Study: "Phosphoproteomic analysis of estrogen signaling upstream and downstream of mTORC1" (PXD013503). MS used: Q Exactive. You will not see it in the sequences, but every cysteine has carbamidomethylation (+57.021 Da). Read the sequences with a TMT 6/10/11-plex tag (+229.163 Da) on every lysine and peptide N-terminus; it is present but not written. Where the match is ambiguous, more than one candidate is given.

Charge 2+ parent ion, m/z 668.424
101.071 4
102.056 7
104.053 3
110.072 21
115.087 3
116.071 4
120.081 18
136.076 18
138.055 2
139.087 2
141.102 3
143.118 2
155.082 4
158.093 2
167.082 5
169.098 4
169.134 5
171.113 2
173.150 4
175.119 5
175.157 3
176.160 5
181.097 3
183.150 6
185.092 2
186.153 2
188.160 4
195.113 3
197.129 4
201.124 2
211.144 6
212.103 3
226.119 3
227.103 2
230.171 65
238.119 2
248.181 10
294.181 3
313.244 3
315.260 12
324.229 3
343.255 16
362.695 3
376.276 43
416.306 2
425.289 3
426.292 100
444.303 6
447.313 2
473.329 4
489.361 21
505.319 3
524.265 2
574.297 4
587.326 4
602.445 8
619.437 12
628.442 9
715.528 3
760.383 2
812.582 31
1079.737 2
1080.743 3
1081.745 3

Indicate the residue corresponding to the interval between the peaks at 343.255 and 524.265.
Gap: 181.010 | Match: threonine (T) with phosphorylation | Residue mass: 181.014

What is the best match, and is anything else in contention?
LT(+79.97)PLILK (high)

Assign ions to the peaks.
183.150 (internal PL-CO), 211.144 (internal PL), 230.171 (intact tag), 315.260 (a1+), 324.229 (internal PLI), 343.255 (b1+), 376.276 (y1+), 426.292 (b2-H3PO4+), 489.361 (y2+), 524.265 (b2+), 602.445 (y3+), 619.437 (parent-H3PO4++), 715.528 (y4+), 812.582 (y5+)

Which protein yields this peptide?
Delta(14)-sterol reductase LBR (LBR, Q14739), residues 117 to 123.

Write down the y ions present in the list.
y1, y2, y3, y4 and y5.